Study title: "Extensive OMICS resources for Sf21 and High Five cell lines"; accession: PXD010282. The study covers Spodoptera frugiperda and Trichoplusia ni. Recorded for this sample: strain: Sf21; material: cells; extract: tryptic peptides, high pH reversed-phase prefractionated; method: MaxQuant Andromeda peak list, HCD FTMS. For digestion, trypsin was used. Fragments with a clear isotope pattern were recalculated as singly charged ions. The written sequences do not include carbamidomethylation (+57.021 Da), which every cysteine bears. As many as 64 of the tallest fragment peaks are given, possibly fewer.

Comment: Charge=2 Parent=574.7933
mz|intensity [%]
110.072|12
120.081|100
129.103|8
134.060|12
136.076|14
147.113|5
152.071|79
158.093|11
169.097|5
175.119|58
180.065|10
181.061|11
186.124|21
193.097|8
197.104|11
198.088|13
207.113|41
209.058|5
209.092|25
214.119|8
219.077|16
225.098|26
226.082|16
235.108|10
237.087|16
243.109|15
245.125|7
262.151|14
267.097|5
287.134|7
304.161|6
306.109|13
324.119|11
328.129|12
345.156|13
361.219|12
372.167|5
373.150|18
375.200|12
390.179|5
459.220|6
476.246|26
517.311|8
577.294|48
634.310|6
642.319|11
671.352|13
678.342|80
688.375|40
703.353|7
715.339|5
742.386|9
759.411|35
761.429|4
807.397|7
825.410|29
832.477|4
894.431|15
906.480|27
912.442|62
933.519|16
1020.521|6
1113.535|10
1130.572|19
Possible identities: {"QNFANGGVVSR": "99%"}
Modifications: none | Elemental formula: C48H77N17O16 | Calculated mass: 1147.5734 Da | Precursor mass error: -1.2 ppm | Share of listed intensity explained: 36% | Bond coverage: 8 of 10 | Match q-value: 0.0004 | Neutral mass: 1147.572 Da
Fragment matches:
120.081 → imm F
158.093 → y1-NH3
175.119 → y1
214.119 → internal-GGV
225.098 → b2-H2O
226.082 → b2-NH3
243.109 → b2
245.125 → y2-NH3
262.151 → y2
361.219 → y3
372.167 → b3-H2O
373.150 → b3-NH3
390.179 → b3
517.311 → y5
671.352 → y7-NH3
688.375 → y7
742.386 → y8-NH3
759.411 → y8
906.480 → y9
1020.521 → y10